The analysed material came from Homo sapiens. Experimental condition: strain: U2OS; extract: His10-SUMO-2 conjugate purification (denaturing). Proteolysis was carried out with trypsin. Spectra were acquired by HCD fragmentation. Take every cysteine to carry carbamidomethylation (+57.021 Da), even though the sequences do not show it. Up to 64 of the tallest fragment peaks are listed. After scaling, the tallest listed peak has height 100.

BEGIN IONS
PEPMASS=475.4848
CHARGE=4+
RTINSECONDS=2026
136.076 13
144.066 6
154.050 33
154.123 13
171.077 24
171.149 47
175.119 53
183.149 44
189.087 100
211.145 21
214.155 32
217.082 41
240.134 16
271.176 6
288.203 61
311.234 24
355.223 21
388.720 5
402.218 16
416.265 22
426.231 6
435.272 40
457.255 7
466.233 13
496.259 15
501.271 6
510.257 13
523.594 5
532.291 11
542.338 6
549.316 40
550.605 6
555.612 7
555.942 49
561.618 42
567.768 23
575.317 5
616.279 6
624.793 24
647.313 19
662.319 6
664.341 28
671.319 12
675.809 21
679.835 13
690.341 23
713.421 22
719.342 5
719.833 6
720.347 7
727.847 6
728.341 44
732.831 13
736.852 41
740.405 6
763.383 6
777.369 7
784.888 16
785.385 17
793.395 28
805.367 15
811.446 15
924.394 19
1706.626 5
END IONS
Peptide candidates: {"SEPLNHRGQSEDNFLR": 0.99}
Theoretical neutral mass: 1897.9031 Da
Precursor error: +3.7 ppm
Share of listed intensity explained: 55%
Cleavages seen: 10 of 15
Protein match: Zinc finger protein 652 (ZNF652, Q9Y2D9)
Protein positions: 579-594
Protein's organism: Homo sapiens
Precursor neutral mass: 1897.910 Da
Fragment annotation:
y1: 175.119
internal PL-CO: 183.149
a2: 189.087
internal PL: 211.145
b2: 217.082
y2-NH3: 271.176
y2: 288.203
y3: 435.272
b9 2+: 510.257
y4-NH3: 532.291
y4: 549.316
y14 3+: 561.618
y5-NH3: 647.313
y5: 664.341
y11-NH3 2+: 671.319
b12 2+: 675.809
y11 2+: 679.835
y12-H2O 2+: 727.847
y12-NH3 2+: 728.341
b13 2+: 732.831
y12 2+: 736.852
y13-NH3 2+: 784.888
y13-NH3 2+ 13C: 785.385
y6: 793.395